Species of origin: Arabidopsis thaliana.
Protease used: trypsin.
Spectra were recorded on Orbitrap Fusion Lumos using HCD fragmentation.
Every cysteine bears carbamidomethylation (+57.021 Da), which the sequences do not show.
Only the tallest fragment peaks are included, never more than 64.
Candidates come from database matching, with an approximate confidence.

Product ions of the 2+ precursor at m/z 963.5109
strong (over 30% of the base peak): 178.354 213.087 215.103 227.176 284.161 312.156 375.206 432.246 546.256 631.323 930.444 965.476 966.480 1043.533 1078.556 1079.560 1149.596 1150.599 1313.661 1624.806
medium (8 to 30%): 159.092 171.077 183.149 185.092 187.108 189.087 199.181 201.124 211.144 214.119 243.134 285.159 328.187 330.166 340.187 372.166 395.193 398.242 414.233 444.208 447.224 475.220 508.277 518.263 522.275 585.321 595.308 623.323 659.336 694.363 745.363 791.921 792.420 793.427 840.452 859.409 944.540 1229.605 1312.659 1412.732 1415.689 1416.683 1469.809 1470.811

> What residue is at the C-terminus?
Lysine, written K.

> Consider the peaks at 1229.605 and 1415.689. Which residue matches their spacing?
Gap 186.084: tryptophan (W), residue mass 186.079.

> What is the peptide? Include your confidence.
ILVNAWWLANNPNSWK
ID confidence: very likely

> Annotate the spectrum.
631.323 [y5]; 930.444 [y8]; 227.176 [b2]; 1043.533 [y9]; 522.275 [y9++]; 1229.605 [y10]; 199.181 [a2]; 159.092 [immonium W]; 859.409 [y7]; 1416.683 [y11 iso1]; 1415.689 [y11]; 745.363 [y6]
Likely interfering peptide: TSLPDVYAIGDVATFPMK [z=2] - 189.087 [b2]; 375.206 [y3]; 623.323 [y5]; 694.363 [y6]; 793.427 [y7]; 965.476 [y9]; 1078.556 [y10]; 1149.596 [y11]; 1312.659 [y12]